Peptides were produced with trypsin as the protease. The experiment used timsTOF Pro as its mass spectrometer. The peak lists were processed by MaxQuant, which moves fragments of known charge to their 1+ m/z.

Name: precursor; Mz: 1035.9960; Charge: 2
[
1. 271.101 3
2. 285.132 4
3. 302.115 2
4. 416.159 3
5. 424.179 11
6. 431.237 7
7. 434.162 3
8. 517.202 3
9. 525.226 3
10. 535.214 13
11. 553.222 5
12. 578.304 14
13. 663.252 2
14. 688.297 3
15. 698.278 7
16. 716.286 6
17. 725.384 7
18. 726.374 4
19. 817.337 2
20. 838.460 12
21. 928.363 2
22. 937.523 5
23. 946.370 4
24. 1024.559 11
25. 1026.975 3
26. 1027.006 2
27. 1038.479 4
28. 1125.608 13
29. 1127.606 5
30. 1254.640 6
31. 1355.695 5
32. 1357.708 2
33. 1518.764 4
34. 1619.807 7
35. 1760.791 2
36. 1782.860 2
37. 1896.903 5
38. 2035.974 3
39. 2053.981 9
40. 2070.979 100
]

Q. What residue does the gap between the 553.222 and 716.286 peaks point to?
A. Delta = 163.064; match: tyrosine (Y) (residue mass 163.063).

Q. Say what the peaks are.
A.
431.237,y3
578.304,y4
725.384,y5
838.460,y6
937.523,y7
1024.559,y8
1125.608,y9
1254.640,y10
1355.695,y11
1518.764,y12
1619.807,y13
1782.860,y14
1896.903,y16
553.222,b6
716.286,b7
817.337,b8
946.370,b9
271.101,b4-H2O
434.162,b5-H2O
535.214,b6-H2O
698.278,b7-H2O
928.363,b9-H2O
525.226,a6
1026.975,p-H2O 2+
2070.979,p
285.132,int. FH

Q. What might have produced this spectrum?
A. SSGGYTYTETSVLFFHFK
Certainty: 0.99

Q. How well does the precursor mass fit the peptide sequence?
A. By calculation the m/z is 1035.9940, which means an error of +1.9 ppm.

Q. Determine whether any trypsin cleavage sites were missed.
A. None were missed.

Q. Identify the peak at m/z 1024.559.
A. Assignment for m/z 1024.559: y8, i.e. the last 8 residues (SVLFFHFK), charge 1+.

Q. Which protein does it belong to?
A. L-lactate dehydrogenase (Ldha, A0A1B0GSX0), residues 4 to 21.